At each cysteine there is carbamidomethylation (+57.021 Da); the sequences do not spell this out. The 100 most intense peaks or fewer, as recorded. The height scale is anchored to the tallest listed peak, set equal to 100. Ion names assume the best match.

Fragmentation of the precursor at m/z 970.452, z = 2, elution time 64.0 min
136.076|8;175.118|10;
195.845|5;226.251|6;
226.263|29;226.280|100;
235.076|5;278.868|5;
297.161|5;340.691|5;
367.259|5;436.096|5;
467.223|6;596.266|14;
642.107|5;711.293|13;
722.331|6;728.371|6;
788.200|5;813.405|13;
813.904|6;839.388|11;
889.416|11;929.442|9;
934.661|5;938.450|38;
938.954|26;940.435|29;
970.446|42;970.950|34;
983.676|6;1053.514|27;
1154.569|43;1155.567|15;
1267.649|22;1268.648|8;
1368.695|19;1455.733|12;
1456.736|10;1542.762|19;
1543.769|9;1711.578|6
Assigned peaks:
- 175.118: y1 +R
- 467.223: y3 +YE
- 596.266: y4 +E
- 711.293: y5 +D
- 839.388: y6 +K
- 940.435: y7 +T
- 1053.514: y8 +L
- 1154.569: y9 +T
- 1267.649: y10 +L
- 1368.695: y11 +T
- 1455.733: y12 +S
- 728.371: y12^2
- 1542.762: y13 +S
- 722.331: b7-64
- 938.450: parent-64^2
- 970.446: parent^2
- 235.076: internal SM(+15.99)
- 136.076: Y immonium
- 938.954: parent-64^2 13C
- 970.950: parent^2 13C
- 1155.567: y9 13C
- 1268.648: y10 13C
- 1456.736: y12 13C
- 1543.769: y13 13C
Peptide matches:
1. YSM(+15.99)SSTLTLTKDEYER 0.99
Modifications: oxidation on M3 | Formula: C82H130N20O32S | Bonds covered: 12 of 15 | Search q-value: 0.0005

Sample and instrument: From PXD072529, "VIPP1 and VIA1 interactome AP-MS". Species listed for the study: Synechocystis sp. PCC 6803 and Chlamydomonas reinhardtii. Recorded for this sample: extract: co-immunoprecipitation eluate, in-gel trypsin digest. Proteins were digested with trypsin. The data were collected using HCD fragmentation.